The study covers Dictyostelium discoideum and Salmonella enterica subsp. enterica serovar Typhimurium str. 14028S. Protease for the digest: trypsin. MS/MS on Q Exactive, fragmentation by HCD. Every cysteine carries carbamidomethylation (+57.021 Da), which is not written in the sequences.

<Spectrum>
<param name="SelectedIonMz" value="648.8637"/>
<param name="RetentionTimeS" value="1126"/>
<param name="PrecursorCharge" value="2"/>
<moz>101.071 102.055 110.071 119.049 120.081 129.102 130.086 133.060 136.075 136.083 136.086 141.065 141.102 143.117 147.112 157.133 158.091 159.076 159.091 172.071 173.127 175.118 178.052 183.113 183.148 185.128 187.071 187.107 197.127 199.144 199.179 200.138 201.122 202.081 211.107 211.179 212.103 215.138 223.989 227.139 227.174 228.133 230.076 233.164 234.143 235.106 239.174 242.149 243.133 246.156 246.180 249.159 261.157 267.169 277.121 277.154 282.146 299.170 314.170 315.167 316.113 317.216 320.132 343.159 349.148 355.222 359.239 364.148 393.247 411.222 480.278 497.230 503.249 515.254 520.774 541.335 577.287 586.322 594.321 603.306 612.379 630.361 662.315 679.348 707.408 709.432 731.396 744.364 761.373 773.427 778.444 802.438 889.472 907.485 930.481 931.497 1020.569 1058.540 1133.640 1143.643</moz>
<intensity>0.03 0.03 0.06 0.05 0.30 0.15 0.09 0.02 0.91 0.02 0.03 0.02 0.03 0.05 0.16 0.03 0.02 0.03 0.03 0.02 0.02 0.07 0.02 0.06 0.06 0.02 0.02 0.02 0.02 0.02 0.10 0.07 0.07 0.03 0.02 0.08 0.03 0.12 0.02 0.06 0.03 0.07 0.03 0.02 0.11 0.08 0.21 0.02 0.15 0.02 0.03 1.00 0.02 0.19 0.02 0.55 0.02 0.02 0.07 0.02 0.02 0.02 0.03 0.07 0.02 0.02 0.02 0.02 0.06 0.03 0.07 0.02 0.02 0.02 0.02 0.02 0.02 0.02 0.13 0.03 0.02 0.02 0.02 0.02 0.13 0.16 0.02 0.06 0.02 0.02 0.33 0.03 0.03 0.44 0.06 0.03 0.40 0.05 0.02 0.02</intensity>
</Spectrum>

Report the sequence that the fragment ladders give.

Neutral mass 1295.713 Da (precursor m/z 648.8637, 2+).

y series | from C-terminus | start H2O + H+ (19.018):
y1 147.112: +128.094 = K
y2 246.180: +99.068 = V
y3 393.247: +147.067 = F
y4 480.278: +87.031 = S
y5 594.321: +114.043 = N
y6 707.408: +113.087 = L/I
y7 778.444: +71.036 = A
y8 907.485: +129.041 = E
y9 1020.569: +113.084 = L/I
y10 1133.640: +113.071 = L/I
Mass difference, last y ion to MH+: 163.08 = Y

The sequence assigned to this spectrum is YLIEAINSFVK, and its computed mass is 1295.713 Da. The mass differences alone cannot distinguish L from I.

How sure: almost certain, 99%
Peaks accounted for: 147.112 y1; 246.180 y2; 393.247 y3; 480.278 y4; 594.321 y5; 707.408 y6; 778.444 y7; 907.485 y8; 1020.569 y9; 1133.640 y10; 277.154 b2; 129.102 y1-H2O; 130.086 y1-NH3; 889.472 y8-H2O; 249.159 a2; 157.133 internal AI-CO; 185.128 internal AI; 199.179 internal LI-CO; 200.138 internal IN-CO; 202.081 internal NS; 215.138 internal IE-CO; 227.174 internal LI; 228.133 internal IN; 235.106 internal SF; 243.133 internal IE; 299.170 internal AIN; 314.170 internal IEA; 315.167 internal INS; 349.148 internal NSF; 102.055 imm E; 120.081 imm F; 136.075 imm Y